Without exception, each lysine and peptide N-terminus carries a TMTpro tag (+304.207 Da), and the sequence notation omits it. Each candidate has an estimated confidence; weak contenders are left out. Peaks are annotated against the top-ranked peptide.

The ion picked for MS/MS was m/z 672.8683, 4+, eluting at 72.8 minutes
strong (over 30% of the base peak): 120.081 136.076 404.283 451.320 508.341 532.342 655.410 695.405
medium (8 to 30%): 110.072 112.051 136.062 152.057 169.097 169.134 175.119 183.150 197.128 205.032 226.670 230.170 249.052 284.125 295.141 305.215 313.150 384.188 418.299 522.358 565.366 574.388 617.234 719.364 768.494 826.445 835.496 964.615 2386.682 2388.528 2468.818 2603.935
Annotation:
imm(F) 120.08
imm(Y) 136.08
b2 532.34
y2 508.34
y3 655.41
b3 695.41
b1 404.28
y1 451.32
intact tag 305.22
internal PV 197.13
internal PV-CO 169.13
internal PSQA 384.19
b4 826.45
internal PSQ 313.15
y6 964.62
y4 768.49
internal PSQ-H2O 295.14
Putative peptide: VQYMTGEDPSQALPVIFGK (very high)
Formula: C110[13C]14H196N24[15N]4O35S
Theoretical neutral mass: 2687.4490 Da
Error: -1.8 ppm
Explained intensity: 64%
Bonds covered: 9 of 18
From protein: Dedicator of cytokinesis protein 6 (DOCK6, Q96HP0)
Taxon: Homo sapiens
Precursor neutral mass: 2687.444 Da

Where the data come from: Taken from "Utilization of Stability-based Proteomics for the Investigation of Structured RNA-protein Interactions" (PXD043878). Sample organism: Homo sapiens. Sample details: strain: LNCaP; material: nuclear lysate. The sample was digested using trypsin. Mass spectrometer: Orbitrap Exploris 480. Fragmentation method: HCD.